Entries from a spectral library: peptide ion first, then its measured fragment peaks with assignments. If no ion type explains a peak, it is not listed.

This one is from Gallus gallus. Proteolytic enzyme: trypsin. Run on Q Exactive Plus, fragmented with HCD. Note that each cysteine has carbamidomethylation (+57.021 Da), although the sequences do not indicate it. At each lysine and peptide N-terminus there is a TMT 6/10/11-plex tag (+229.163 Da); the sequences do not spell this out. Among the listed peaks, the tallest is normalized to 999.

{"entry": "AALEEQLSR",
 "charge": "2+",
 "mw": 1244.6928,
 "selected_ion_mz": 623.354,
 "mass_to_charge": [101.07,102.06,112.09,158.09,175.12,230.17,245.12,273.21,301.21,372.25,485.33,503.29,614.36,614.85,632.33,715.41,743.41,761.38,871.47,874.46,945.50,984.55],
 "height": [202,283,147,346,960,999,469,379,329,399,322,410,953,151,363,139,558,208,901,126,591,199],
 "annotation": ["immonium Q","immonium E","immonium R-NH3","y1-NH3","y1","intact tag","y2-NH3","a1","b1","b2","b3","y4","b4","precursor-NH3^2","y5","a5","b5","y6","b6","y7","y8","b7"]}
Confidence: 0.99

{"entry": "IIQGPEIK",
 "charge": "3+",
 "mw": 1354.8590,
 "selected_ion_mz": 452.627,
 "mass_to_charge": [101.07,102.06,155.08,199.11,227.10,230.17,242.15,266.11,284.12,315.26,343.25,349.23,358.23,359.25,376.27,428.34,456.34,489.36,556.40,584.39,600.39,613.42,618.40,624.39,641.42,715.45,772.47,839.51,850.48,867.51],
 "height": [134,31,160,137,211,445,19,20,91,220,607,62,75,21,999,57,625,622,52,384,303,44,332,196,467,66,59,55,45,79],
 "annotation": ["immonium Q","immonium E","GP internal","PE-CO internal","PE internal","intact tag","IQ internal","GPE-H2O internal","GPE internal","a1","b1","y4-H2O^2","y4^2","y1-NH3","y1","a2","b2","y2","a3","b3","y3-H2O","a4","y3","b4-NH3","b4","y4","y5","a6","b6-NH3","b6"]}
Confidence: 0.99

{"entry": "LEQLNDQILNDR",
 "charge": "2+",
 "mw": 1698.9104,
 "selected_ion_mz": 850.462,
 "mass_to_charge": [101.07,112.09,157.11,158.09,175.12,228.13,230.08,230.17,244.09,273.12,290.15,315.26,343.16,343.25,358.14,387.16,404.19,444.30,471.22,472.30,500.24,517.27,572.36,600.35,630.35,685.44,713.44,740.40,741.38,758.41,827.48,841.45,841.95,873.44,925.48,942.51,970.45,987.48,1042.57,1053.54,1070.56,1100.57,1155.66,1183.65,1210.61,1211.60,1228.62,1296.73,1339.66,1357.67,1525.79],
 "height": [48,83,27,91,999,47,89,973,53,109,88,269,47,421,41,179,105,130,30,495,104,160,86,423,88,71,292,70,122,861,179,163,588,106,33,818,35,225,58,53,430,183,47,233,55,105,221,103,64,362,340],
 "annotation": ["immonium Q","immonium R-NH3","y1-H2O","y1-NH3","y1","LN internal","ND internal","intact tag","DQ internal","y2-NH3","y2","a1","LND internal","b1","NDQ internal","y3-NH3","y3","a2","QLND internal","b2","y4-NH3","y4","a3","b3","y5","a4","b4","y6-H2O","y6-NH3","y6","b5","precursor-H2O^2","precursor-NH3^2","y7","b6-NH3","b6","y8-NH3","y8","a7","b7-NH3","b7","y9","a8","b8","y10-H2O","y10-NH3","y10","b9","y11-H2O","y11","b11"]}
Confidence: 0.99

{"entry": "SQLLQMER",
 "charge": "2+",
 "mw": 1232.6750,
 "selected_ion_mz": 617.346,
 "mass_to_charge": [101.07,102.06,104.05,112.09,158.09,175.12,230.17,242.15,287.13,289.21,317.20,355.23,418.17,435.20,445.26,530.35,558.35,563.26,608.34,671.43,676.34,771.49,789.43,799.48,917.48],
 "height": [135,74,111,62,98,999,521,78,88,103,165,52,67,74,361,61,541,70,96,488,112,94,110,508,149],
 "annotation": ["immonium Q","immonium E","immonium M","immonium R-NH3","y1-NH3","y1","intact tag","QL internal","y2-NH3","a1","b1","QLL internal","y3-NH3","y3","b2","a3","b3","y4","precursor-H2O^2","b4","y5","a5","y6","b5","y7"]}
Confidence: 0.99

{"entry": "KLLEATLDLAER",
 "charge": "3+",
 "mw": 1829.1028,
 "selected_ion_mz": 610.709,
 "mass_to_charge": [102.05,112.09,158.09,175.12,201.09,230.17,287.13,294.22,350.76,358.17,407.30,471.25,471.82,488.28,507.34,548.86,557.86,603.31,604.70,614.41,622.34,662.91,671.92,716.39,728.46,763.97,817.44,828.49,888.47,942.64,1017.51,1130.61,1243.68],
 "height": [45,39,59,381,30,325,37,145,196,30,177,28,276,421,139,59,222,72,69,48,42,51,999,35,136,56,70,83,107,35,131,75,65],
 "annotation": ["immonium E","immonium R-NH3","y1-NH3","y1","EA internal","intact tag","y2-NH3","b1^2","b2^2","y3-NH3","b3^2","y4-NH3","b4^2","y4","b5^2","b6-H2O^2","b6^2","y5","precursor-H2O^3","b7^2","y11^2","b8-H2O^2","b8^2","y6","b9^2","b10^2","y7","b11^2","y8","b4","y9","y10","y11"]}
Confidence: 0.99

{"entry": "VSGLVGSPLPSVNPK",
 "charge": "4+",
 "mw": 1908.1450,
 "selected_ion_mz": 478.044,
 "mass_to_charge": [230.17,237.17,298.18,376.27,398.20,398.25,586.37,685.44,811.48,829.49,870.52],
 "height": [999,215,53,457,51,51,632,113,74,90,73],
 "annotation": ["intact tag","y2^2","SPL internal","y1","PSVN internal","b2-H2O","b4","b5","b7-H2O","b7","y6"]}
Confidence: 0.99